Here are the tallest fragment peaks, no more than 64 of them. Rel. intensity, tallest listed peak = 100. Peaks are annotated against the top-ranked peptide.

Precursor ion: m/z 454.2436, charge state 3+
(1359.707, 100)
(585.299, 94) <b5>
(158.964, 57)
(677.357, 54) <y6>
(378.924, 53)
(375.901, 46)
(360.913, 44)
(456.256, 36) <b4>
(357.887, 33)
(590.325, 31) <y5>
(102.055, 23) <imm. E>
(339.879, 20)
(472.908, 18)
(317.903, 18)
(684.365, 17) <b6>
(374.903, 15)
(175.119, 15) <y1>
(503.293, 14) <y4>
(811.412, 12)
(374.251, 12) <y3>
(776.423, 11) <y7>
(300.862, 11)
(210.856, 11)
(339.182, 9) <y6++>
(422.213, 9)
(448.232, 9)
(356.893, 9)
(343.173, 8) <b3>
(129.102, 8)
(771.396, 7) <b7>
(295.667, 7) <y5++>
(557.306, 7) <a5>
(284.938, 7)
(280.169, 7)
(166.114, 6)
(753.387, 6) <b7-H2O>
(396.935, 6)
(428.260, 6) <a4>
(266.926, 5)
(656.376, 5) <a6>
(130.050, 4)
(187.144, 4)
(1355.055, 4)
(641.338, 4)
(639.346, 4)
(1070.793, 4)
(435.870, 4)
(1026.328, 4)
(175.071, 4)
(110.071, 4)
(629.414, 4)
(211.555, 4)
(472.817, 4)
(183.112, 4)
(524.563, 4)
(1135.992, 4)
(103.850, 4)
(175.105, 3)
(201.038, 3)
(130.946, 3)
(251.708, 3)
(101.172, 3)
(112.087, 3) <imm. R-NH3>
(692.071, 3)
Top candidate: REGIEVSSEAKR (very high, 99%)
Monoisotopic mass: 1359.7106 Da; Share of listed intensity explained: 38%; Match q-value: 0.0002; From protein: Argininosuccinate synthase (argG, A0A2K5AS00); Residues: 158-169; Species: Candidatus Nitrosocaldus; Precursor neutral mass: 1359.709 Da; Residues whose order the peaks leave open: R1-G3, A10-K11

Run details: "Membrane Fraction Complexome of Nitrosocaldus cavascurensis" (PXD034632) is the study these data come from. The sample was prepared from Candidatus Nitrosocaldus cavascurensis. The sample: material: cell membrane fraction; medium: freshwater medium with 1 mM ammonium chloride and 1 mM pyruvate; setting: bioreactor batch culture at 68 °C, pH 7.0; extract: n-dodecyl-beta-D-maltoside solubilized membrane proteins, blue-native PAGE gel bands. Protease used: trypsin. What were the spectra measured on? Q Exactive HF. Processing: isotope clusters collapsed and converted to charge 1; other peaks left as measured.